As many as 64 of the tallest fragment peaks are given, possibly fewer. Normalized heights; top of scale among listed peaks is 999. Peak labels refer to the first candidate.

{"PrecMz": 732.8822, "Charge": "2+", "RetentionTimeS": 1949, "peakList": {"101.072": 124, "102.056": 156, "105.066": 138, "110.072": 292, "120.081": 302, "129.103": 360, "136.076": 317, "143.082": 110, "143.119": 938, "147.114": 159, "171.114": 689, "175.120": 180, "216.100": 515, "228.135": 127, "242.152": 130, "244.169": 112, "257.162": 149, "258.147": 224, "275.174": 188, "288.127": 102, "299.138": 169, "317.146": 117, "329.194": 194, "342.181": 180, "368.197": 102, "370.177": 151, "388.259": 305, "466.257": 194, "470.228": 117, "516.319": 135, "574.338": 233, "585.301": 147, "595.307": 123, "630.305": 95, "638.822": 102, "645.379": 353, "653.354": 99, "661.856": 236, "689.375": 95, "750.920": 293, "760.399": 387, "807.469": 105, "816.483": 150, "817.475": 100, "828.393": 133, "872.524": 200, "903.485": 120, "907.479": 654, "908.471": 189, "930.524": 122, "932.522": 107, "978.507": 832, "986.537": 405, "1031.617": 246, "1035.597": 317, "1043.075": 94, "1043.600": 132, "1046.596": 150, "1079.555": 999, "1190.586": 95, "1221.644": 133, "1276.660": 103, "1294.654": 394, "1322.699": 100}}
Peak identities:
147.114,y1
275.174,y2
388.259,y3
574.338,y4
645.379,y5
760.399,y6
907.479,y7
978.507,y8
1079.555,y9
1294.654,y11
171.114,b2
258.147,b3
1190.586,b11
129.103,y1-H2O
257.162,y2-H2O
595.307,y10-H2O 2+
638.822,y11-H2O 2+
368.197,b4-H2O
470.228,b5-NH3
143.119,a2
216.100,internal SQ
242.152,internal LQ
299.138,internal SQT-H2O
317.146,internal SQT
101.072,imm. Q
120.081,imm. F
Top hit: AVSQTAFDAWLQK
Estimated confidence: 0.99
Alternatives: none
Formula: C67H101N17O20
Calculated monoisotopic mass: 1463.7409 Da
Precursor error: +6.1 ppm
Bond coverage: 11 of 12
Protein: Ubiquinol oxidase polypeptide II (cyoA, A0A4P6HNU3)
Residues: 224-236
Residues whose order the peaks leave open: A1-V2
Likely interfering peptide: LNNVPAHAGLAAVDAYIGATELPKEDPLNKIHPGR (5+, m/z 733.20): y1 175.120, b2 228.135, y3 329.194, b3 342.181, y4 466.257, y9 1031.617

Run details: Conditions of this sample: material: cells; genotype: wild type; treatment: electron donor: ethanol; dose: 20 mM; medium: sulfate basal medium with cobalt and vitamin B12; time: mid-exponential phase. Enzyme: trypsin. Setup: Orbitrap Exploris 480, HCD.